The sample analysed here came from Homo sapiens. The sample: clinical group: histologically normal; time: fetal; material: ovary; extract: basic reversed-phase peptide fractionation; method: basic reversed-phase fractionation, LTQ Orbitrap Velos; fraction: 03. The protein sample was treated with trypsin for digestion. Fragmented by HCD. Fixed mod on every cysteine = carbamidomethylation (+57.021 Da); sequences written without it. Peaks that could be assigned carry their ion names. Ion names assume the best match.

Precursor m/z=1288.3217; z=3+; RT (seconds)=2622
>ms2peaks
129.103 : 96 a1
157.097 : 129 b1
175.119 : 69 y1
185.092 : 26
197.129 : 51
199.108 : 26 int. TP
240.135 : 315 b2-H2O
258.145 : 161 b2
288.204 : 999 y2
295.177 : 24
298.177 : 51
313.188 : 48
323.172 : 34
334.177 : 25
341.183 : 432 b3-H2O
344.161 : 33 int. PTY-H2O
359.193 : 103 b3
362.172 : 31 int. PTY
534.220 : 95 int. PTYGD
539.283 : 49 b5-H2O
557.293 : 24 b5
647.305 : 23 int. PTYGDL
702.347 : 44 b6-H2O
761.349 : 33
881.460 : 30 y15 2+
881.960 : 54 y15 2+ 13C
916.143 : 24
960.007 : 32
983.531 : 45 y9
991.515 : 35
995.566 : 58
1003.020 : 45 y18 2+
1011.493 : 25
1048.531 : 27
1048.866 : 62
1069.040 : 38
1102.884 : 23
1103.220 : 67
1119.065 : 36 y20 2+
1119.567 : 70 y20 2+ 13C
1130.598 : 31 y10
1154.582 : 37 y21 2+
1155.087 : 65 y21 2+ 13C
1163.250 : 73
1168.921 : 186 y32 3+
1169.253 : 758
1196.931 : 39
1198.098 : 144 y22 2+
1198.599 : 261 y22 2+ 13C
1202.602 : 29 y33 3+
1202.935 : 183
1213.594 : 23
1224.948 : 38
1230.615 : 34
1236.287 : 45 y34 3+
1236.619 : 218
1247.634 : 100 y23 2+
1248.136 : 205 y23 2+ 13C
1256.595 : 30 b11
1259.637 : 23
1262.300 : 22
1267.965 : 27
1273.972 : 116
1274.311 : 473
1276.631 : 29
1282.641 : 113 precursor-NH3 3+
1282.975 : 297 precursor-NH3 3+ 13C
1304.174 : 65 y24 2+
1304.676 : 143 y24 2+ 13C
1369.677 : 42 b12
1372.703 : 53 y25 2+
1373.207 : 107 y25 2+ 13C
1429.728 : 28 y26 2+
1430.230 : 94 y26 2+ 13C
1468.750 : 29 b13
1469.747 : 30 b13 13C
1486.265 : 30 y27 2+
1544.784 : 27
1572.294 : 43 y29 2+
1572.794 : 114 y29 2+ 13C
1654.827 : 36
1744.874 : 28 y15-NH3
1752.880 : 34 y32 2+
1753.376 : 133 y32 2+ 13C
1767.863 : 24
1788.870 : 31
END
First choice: [+43.0058]-LTTPTYGDLNHLVSATMSGVTTCLRFPGQLNADLR - confident, 99%
Chemical formula: C166H268N48O54S2 | Monoisotopic mass: 3861.9142 Da | Cleavages seen: 19 of 34 | Measured neutral mass: 3861.943 Da